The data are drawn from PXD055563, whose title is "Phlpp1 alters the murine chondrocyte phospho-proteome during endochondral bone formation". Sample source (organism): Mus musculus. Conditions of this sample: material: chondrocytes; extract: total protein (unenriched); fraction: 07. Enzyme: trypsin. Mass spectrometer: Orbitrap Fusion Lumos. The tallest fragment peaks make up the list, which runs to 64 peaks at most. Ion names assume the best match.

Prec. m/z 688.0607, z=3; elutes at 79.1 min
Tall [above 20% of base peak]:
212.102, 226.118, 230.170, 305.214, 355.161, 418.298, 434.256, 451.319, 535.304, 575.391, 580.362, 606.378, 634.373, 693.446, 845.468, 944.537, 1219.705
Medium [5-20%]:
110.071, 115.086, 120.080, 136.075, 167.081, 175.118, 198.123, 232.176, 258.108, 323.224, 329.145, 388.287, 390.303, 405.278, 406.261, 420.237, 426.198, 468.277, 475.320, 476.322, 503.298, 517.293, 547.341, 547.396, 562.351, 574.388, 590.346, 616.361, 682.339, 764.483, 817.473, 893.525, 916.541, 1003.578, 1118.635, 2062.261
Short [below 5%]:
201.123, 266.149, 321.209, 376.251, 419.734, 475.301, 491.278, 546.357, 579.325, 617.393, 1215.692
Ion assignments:
- y1 +K(tmtpro), 451.319
- y2 +E, 580.362
- y3 +L, 693.446
- y4 +A, 764.483
- y5 +E, 893.525
- y7 +PQ, 1118.635
- b1 +(tmtpro)-E, 434.256
- b2 +T, 535.304
- b3 +V, 634.373
- b5 +PN, 845.468
- b6 +V, 944.537
- y2-18, 562.351
- y6-18, 1003.578
- b2-18, 517.293
- b3-18, 616.361
- a1, 406.261
- a3, 606.378
- a5, 817.473
- a6, 916.541
- int. PQ-28, 198.123
- int. TV, 201.123
- int. PN, 212.102
- int. PQ, 226.118
- int. QE, 258.108
- int. QEA, 329.145
- int. PQE, 355.161
- int. PQEA, 426.198
- cleaved tag, 305.214
Ranked matches:
1. (tmtpro)-ETVPNVPQEALEK(tmtpro) (secure)
Molecular formula: C79[13C]14H154N18[15N]4O29
Monoisotopic mass: 2061.1603 Da
Protein: von Willebrand factor A domain-containing protein 8 (Vwa8, Q8CC88)
Position in protein: 621-633
Organism: Mus musculus
Neutral mass: 2061.160 Da